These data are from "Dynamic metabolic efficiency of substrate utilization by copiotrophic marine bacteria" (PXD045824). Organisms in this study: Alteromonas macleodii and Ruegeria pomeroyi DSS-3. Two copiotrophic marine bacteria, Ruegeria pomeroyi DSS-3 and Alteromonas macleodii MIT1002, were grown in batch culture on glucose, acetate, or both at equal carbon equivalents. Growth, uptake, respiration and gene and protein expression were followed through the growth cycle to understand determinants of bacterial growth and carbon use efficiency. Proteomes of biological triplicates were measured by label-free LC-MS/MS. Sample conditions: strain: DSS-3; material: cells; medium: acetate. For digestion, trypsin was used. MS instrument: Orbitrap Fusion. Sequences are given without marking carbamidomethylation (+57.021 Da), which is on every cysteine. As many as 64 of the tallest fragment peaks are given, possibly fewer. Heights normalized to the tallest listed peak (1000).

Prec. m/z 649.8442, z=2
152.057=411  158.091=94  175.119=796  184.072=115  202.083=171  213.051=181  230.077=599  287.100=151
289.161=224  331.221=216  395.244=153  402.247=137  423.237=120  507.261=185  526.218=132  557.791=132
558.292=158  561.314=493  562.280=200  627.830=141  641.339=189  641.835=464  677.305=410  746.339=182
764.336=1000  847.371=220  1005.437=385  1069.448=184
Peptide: IATHISDTERR - 99%
PTMs: none
Theoretical neutral mass: 1297.6739 Da
Precursor mass error: -0.0 ppm
Intensity explained: 31%
Organism: Ruegeria pomeroyi
Precursor neutral mass: 1297.674 Da
Order taken from the database: I1-T3, I5-D7, T8-E9
Ions assigned: 175.119 -> y1; 561.314 -> y4; 331.221 -> y2; 641.339 -> precursor-NH3++; 507.261 -> y8++; 746.339 -> y6-NH3; 395.244 -> a4; 423.237 -> b4; 158.091 -> y1-NH3
Looks chimeric with: NDGTM[+15.9949]SDCLNR, charge 2, m/z 649.76; its peaks: 230.077 -> b2; 287.100 -> b3; 289.161 -> y2; 402.247 -> y3; 562.280 -> y4; 677.305 -> y5; 764.336 -> y6; 1069.448 -> y9